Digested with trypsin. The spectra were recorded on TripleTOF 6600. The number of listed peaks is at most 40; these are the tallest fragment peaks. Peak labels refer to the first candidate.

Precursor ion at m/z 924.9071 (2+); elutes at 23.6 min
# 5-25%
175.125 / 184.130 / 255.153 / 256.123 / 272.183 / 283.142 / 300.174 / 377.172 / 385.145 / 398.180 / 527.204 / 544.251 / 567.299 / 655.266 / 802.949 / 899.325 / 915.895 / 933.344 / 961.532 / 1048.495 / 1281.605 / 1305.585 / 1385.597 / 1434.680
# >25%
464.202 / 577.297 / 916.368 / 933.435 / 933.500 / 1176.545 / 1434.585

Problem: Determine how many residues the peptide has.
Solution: The peptide is 15 residues long.

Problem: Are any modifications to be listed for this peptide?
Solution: Yes, list carbamidomethylation on C9.

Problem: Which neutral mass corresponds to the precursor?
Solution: Evaluating 2 × (m/z − 1.00728) gives 1847.800 Da.

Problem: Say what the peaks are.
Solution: {"175.125": "y1", "377.172": "y3", "464.202": "y4", "577.297": "y5", "933.435": "y8", "1048.495": "y9", "1176.545": "y10", "1305.585": "y11", "1434.585": "y12", "300.174": "b2", "544.251": "b4", "916.368": "b7", "1385.597": "b11", "655.266": "b5-H2O", "899.325": "b7-NH3", "272.183": "a2", "915.895": "prec-H2O 2+"}

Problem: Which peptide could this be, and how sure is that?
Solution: WIDEEQDPC[Carbamidomethyl]VISSDR - very high

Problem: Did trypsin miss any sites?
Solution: None.

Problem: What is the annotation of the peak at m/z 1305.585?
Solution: The signal at m/z 1305.585 corresponds to y11, namely the last 11 residues (EQDPCVISSDR), charge 1+.

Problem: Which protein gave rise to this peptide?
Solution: protein kinase C (T265_13256, A0A075A3D9), residues 46 to 60.